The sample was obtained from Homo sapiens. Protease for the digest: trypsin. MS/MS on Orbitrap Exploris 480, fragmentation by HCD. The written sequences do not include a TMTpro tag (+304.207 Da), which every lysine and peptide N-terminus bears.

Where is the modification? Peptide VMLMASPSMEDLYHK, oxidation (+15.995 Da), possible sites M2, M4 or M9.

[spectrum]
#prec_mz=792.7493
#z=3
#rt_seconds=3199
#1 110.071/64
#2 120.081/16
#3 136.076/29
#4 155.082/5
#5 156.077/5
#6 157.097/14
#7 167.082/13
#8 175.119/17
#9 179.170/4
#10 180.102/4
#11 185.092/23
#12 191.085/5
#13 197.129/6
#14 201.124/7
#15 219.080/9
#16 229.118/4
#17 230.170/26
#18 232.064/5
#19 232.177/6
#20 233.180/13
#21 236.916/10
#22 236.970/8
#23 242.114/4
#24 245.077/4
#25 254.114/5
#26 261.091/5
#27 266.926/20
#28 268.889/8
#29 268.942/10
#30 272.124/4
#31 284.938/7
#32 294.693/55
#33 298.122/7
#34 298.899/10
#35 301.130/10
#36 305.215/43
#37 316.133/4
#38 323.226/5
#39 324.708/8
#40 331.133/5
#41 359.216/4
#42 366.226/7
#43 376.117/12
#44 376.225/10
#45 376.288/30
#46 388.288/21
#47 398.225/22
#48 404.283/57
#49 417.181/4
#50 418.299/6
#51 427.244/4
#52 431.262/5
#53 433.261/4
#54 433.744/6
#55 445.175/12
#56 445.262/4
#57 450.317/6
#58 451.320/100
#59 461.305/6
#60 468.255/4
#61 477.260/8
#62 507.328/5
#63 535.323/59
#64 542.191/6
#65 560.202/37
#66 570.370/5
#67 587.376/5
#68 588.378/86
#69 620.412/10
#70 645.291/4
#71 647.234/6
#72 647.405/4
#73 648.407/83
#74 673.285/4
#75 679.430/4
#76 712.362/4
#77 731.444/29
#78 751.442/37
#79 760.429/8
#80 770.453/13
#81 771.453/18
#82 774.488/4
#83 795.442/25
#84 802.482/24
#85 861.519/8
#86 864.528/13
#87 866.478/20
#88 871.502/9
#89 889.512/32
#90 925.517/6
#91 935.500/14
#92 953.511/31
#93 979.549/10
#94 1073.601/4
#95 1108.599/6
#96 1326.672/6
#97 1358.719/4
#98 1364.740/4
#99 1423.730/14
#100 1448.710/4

The residue carrying it is M4: VMLM(+15.99)ASPSMEDLYHK. Judged by b2+ at 535.323 and b3+ at 648.407, the fit is to M4 and not to M2. The evidence from b4+ at 795.442, b5+ at 866.478 and b6+ at 953.511 fits M4 and not M9.

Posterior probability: 99%
Identified fragments: 451.320 -> y1+, 588.378 -> y2+, 294.693 -> y2++, 751.442 -> y3+, 376.225 -> y3++, 864.528 -> y4+, 979.549 -> y5+, 1108.599 -> y6+, 1326.672 -> y8+, 1423.730 -> y9+, 712.362 -> y9++, 404.283 -> b1+, 535.323 -> b2+, 648.407 -> b3+, 795.442 -> b4+, 866.478 -> b5+, 953.511 -> b6+, 570.370 -> y2-H2O+, 731.444 -> b4-CH4SO+, 802.482 -> b5-CH4SO+, 889.512 -> b6-CH4SO+, 935.500 -> b6-H2O+, 1073.601 -> b8-CH4SO+, 1448.710 -> b11-CH4SO+, 376.288 -> a1+, 507.328 -> a2+, 620.412 -> a3+, 925.517 -> a6+, 157.097 -> SP-CO internal, 167.082 -> SP-H2O internal, 185.092 -> SP internal, 191.085 -> M(+15.99)A-CO internal, 201.124 -> DL-CO internal, 219.080 -> M(+15.99)A internal, 229.118 -> DL internal, 245.077 -> ED internal, 254.114 -> SPS-H2O internal, 261.091 -> ME internal, 272.124 -> SPS internal, 298.122 -> PSM-H2O internal, 301.130 -> YH internal, 316.133 -> PSM internal, 376.117 -> MED internal, 445.175 -> PSME internal, 560.202 -> PSMED internal, 673.285 -> PSMEDL internal, 110.071 -> imm(H), 136.076 -> imm(Y), 305.215 -> cleaved tag